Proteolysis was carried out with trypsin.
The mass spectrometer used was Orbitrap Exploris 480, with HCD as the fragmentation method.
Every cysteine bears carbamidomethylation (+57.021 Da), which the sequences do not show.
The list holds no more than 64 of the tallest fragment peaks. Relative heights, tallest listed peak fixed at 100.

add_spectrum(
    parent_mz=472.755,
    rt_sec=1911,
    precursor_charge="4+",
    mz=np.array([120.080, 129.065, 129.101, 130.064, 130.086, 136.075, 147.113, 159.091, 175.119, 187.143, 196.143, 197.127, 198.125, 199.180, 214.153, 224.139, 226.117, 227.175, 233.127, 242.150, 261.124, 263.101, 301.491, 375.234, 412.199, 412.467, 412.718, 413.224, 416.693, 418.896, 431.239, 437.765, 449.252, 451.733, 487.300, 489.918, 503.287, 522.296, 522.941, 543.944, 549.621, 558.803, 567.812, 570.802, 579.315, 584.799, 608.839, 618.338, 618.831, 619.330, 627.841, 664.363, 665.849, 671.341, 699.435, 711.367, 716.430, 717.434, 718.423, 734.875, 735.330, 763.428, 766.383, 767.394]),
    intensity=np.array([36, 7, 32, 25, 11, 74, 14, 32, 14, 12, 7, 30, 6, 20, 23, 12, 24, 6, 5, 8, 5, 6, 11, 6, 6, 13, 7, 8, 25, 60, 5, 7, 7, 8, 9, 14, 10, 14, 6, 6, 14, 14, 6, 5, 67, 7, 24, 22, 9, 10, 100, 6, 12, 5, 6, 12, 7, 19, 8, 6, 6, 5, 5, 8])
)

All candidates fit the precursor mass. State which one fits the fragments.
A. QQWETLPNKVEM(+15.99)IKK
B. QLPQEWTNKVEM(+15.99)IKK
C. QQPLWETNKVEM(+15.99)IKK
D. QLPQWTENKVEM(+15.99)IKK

Answer: D
Series b and y, matched ions: 4 for A, 7 for B, 6 for C and 9 for D.

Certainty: secure
Explained peaks: 147.113 y1; 664.363 y5; 763.428 y6; 503.287 y8++; 567.812 y9++; 618.338 y10++; 711.367 y11++; 549.621 y13+++; 412.467 y13++++; 242.150 b2; 129.101 y1-H2O; 130.086 y1-NH3; 699.435 y6-CH4SO; 437.765 y7-NH3++; 558.803 y9-H2O++; 766.383 y12-H2O++; 224.139 b2-H2O; 449.252 b4-H2O; 214.153 a2; 412.199 internal-PQW; 159.091 Imm-W; 412.718 y13++++ isotope